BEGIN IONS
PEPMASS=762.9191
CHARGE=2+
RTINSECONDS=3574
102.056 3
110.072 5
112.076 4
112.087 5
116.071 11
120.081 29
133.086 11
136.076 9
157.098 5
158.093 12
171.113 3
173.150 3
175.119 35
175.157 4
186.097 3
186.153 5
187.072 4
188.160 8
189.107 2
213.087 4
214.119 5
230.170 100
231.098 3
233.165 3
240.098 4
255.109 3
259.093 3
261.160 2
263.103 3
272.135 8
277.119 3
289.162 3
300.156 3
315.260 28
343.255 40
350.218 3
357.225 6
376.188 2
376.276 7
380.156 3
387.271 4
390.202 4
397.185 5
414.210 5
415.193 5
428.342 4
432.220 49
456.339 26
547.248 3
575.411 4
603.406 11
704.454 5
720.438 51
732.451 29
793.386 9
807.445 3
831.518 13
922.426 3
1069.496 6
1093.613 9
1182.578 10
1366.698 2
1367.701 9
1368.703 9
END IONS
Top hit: [TMT6plex]-ILFEVFDE[Methyl]NR (confidence 45%); or [TMT6plex]-LLFEVFDE[Methyl]NR (confidence 45%)
Identified fragments under the best match: {"102.056": "imm E", "112.087": "imm R-NH3", "120.081": "imm F", "158.093": "y1-NH3", "175.119": "y1", "230.170": "cleaved tag", "231.098": "DE[Methyl]-CO internal", "233.165": "LF-CO internal", "259.093": "DE[Methyl] internal", "261.160": "LF internal", "263.103": "FD internal", "272.135": "y2-NH3", "277.119": "FE internal", "289.162": "y2", "315.260": "a1", "343.255": "b1", "376.188": "FEV internal", "390.202": "LFE internal", "414.210": "y3-H2O", "415.193": "y3-NH3", "428.342": "a2", "432.220": "y3", "456.339": "b2", "547.248": "y4", "575.411": "a3", "603.406": "b3", "704.454": "a4", "732.451": "b4", "793.386": "y6", "831.518": "b5", "922.426": "y7", "1069.496": "y8", "1093.613": "b7", "1182.578": "y9"}

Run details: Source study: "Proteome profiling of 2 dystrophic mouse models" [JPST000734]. The sample was prepared from Mus musculus. enzyme=trypsin. MS instrument: Q Exactive | fragmentation: HCD.